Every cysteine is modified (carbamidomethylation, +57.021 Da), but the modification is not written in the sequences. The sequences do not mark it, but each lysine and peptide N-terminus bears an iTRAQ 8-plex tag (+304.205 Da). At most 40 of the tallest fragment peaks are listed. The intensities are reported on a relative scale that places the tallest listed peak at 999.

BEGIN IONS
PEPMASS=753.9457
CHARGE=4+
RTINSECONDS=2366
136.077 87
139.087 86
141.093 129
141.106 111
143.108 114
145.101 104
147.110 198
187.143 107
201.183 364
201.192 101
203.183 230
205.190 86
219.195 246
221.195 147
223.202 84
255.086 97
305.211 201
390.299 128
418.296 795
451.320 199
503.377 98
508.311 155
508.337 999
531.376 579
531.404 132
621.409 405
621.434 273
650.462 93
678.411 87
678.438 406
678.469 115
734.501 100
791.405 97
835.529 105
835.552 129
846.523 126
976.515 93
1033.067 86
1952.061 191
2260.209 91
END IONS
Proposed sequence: IIFPAAEDKDQDLITIIGK [99%]
Monoisotopic mass: 3011.7675 Da; Mass error: -4.6 ppm; Explained intensity: 56%; Bond coverage: 11 of 18; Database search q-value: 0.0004; Neutral mass: 3011.754 Da
Fragment ions: whole tag 305.211 | a1 390.299 | b1 418.296 | y1 451.320 | a2 503.377 | y2 508.337 | b2 531.376 | y3 621.434 | a3 650.462 | b3 678.438 | y4 734.501 | y5 835.552 | b5 846.523 | b12^2 976.515 | b13^2 1033.067 | b12 1952.061

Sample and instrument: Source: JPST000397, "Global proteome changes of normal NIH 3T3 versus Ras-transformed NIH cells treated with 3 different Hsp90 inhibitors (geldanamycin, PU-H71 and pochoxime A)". Sample from Mus musculus. Sample conditions: material: cultured fibroblast cells; time: 24 h treatment; medium: DMEM with 10% fetal bovine serum; mixed in run: normal NIH-3T3 and Ras-transformed NIH-3T3 cells treated with vehicle (DMSO), geldanamycin, PU-H71 or pochoxime A. Protease used: trypsin. The spectra were recorded on TripleTOF 5600.